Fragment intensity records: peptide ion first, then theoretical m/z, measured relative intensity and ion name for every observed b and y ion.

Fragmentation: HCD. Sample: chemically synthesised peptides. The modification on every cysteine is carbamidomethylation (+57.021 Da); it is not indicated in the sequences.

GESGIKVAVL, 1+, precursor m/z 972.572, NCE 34
[187.071,21] b2
[231.170,3] y2
[274.103,15] b3
[331.125,55] b4
[444.209,62] b5
[529.371,28] y5
[572.304,21] b6
[671.372,100] b7
[742.409,73] b8
[841.478,31] b9

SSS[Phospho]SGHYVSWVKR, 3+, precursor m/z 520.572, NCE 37
[175.071,16] b2
[175.119,43] y1
[201.645,4] y3++
[294.684,7] y4++
[303.214,27] y2
[338.200,9] y5++
[402.282,47] y3
[469.266,3] y7++
[537.796,18] y8++
[566.307,6] y9++
[588.362,38] y4
[609.823,18] y10++
[623.182,5] b6
[675.394,100] y5
[774.462,63] y6
[937.525,59] y7

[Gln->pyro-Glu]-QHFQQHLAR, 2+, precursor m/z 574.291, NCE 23
[175.119,47] y1
[246.156,62] y2
[249.098,100] b2
[359.240,50] y3
[376.712,3] y6++
[396.167,61] b3
[450.246,50] y7++
[496.299,87] y4
[518.775,4] y8++
[524.225,54] b4
[624.358,83] y5
[652.284,48] b5
[752.416,70] y6
[789.343,37] b6
[899.485,59] y7
[902.427,38] b7
[973.464,29] b8

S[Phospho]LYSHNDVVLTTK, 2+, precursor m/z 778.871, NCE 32
[147.113,53] y1
[248.160,91] y2
[281.090,10] b2
[349.208,100] y3
[444.153,8] b3
[462.292,57] y4
[513.783,61] y9++
[557.299,70] y10++
[561.361,26] y5
[638.830,61] y11++
[660.429,20] y6
[695.372,12] y12++
[775.456,21] y7
[782.287,7] b6
[889.499,72] y8
[897.314,7] b7
[996.382,18] b8
[1026.558,45] y9
[1113.590,81] y10
[1208.535,7] b10
[1276.653,15] y11